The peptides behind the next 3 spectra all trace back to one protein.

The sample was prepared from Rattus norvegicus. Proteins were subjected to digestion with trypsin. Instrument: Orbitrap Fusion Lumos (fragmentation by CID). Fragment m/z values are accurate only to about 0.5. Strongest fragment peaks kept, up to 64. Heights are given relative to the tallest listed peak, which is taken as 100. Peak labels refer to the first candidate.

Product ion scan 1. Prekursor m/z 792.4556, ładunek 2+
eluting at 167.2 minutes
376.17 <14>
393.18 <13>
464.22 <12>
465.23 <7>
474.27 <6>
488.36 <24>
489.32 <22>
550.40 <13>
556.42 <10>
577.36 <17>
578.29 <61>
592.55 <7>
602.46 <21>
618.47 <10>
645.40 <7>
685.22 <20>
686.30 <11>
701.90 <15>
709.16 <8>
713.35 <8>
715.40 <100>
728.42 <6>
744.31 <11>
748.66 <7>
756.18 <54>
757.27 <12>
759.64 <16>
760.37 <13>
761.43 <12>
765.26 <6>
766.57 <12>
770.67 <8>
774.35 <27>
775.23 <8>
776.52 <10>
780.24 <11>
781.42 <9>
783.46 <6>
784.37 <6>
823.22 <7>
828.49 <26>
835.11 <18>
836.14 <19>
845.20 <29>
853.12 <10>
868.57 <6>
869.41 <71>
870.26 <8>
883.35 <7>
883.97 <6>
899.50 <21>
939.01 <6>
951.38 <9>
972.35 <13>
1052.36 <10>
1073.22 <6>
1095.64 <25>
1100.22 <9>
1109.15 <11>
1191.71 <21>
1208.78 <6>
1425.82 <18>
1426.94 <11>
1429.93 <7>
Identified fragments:
376.17	y1 +K[+229.1629]
489.32	y2 +L
618.47	y3 +E
715.40	y4 +P
828.49	y5 +L
899.50	y6 +A
1191.71	y8 +YE
393.18	b1 +[+229.1629]-Y
685.22	b3 +YE
756.18	b4 +A
869.41	b5 +L
1095.64	b7 +PE
1208.78	b8 +L
728.42	a4
783.46	prec-H2O(2+)
686.30	b3 iso1
757.27	b4 iso1
870.26	b5 iso1
Assignment: [+229.1629]-YYEALPELK[+229.1629]
Confidence: 99%

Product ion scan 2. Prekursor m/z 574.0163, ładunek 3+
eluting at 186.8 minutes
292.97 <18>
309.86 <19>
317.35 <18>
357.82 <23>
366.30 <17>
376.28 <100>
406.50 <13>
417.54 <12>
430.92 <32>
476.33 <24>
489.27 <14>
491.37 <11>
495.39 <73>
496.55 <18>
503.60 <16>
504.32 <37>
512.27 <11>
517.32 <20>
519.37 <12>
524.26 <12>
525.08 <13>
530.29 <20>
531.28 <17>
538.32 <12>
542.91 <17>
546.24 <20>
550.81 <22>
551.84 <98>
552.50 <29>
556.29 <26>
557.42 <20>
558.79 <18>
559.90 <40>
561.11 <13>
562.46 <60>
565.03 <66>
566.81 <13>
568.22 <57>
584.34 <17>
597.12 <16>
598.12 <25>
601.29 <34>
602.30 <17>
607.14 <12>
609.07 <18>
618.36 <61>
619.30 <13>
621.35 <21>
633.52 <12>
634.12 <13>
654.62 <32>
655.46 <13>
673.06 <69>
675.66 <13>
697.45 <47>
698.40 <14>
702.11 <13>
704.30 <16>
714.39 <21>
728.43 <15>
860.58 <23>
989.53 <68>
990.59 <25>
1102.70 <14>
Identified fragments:
376.28	y1 +K[+229.1629]
504.32	y2 +Q
618.36	y3 +N
309.86	y3(2+)
366.30	y4(2+) +I
512.27	y6(2+) +YE
584.34	b3 +[+229.1629]-LQI
697.45	b4 +I
989.53	b6 +YE
495.39	b6(2+)
1102.70	b7 +I
551.84	b7(2+)
609.07	b8(2+) +N
673.06	b9(2+) +Q
601.29	y3-NH3
714.39	y4-NH3
542.91	b7-H2O(2+)
430.92	y5(2+) or b5(2+)
860.58	b5 or y5
568.22	prec-H2O(3+)
602.30	y3-NH3 iso1
619.30	y3 iso1
698.40	b4 iso1
990.59	b6 iso1
Assignment: [+229.1629]-LQIIYEINQK[+229.1629]
Confidence: 99%

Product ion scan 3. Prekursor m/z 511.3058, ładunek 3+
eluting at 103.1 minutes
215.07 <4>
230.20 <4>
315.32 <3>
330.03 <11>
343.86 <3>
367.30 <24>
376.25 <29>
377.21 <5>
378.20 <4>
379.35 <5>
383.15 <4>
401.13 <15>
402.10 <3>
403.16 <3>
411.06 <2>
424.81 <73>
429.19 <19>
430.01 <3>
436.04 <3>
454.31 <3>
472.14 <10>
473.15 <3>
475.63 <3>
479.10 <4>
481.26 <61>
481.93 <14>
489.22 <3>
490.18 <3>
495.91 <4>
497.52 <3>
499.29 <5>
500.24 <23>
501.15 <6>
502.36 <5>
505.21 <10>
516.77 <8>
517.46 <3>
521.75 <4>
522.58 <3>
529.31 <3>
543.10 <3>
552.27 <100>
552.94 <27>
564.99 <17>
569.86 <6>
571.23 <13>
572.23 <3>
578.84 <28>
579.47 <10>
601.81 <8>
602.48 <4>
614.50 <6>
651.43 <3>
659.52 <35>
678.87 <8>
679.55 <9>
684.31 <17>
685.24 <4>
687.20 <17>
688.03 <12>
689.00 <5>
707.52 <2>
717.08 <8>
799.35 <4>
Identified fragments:
376.25	y1 +K[+229.1629]
367.30	y2(2+) +K[+229.1629]
424.81	y3(2+) +D
481.26	y4(2+) +L
516.77	y5(2+) +A
552.27	y6(2+) +A
601.81	y7(2+) +V
659.52	y8(2+) +D
717.08	y9(2+) +D
215.07	b2 +VD
330.03	b3 +D
429.19	b4 +V
500.24	b5 +A
571.23	b6 +A
684.31	b7 +L
799.35	b8 +D
578.84	b9(2+) +K[+229.1629]
401.13	a4
377.21	y1 iso1
430.01	b4 iso1
501.15	b5 iso1
572.23	b6 iso1
685.24	b7 iso1
Assignment: VDDVAALDK[+229.1629]K[+229.1629]
Confidence: 99%

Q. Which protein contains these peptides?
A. Glycogen phosphorylase, liver form (Pygl, P09811).

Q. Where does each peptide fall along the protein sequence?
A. LQIIYEINQK (401-410), VDDVAALDKK (716-725), YYEALPELK (732-740).

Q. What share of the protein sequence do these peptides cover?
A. Sequence coverage is 3% (29 of 850 residues).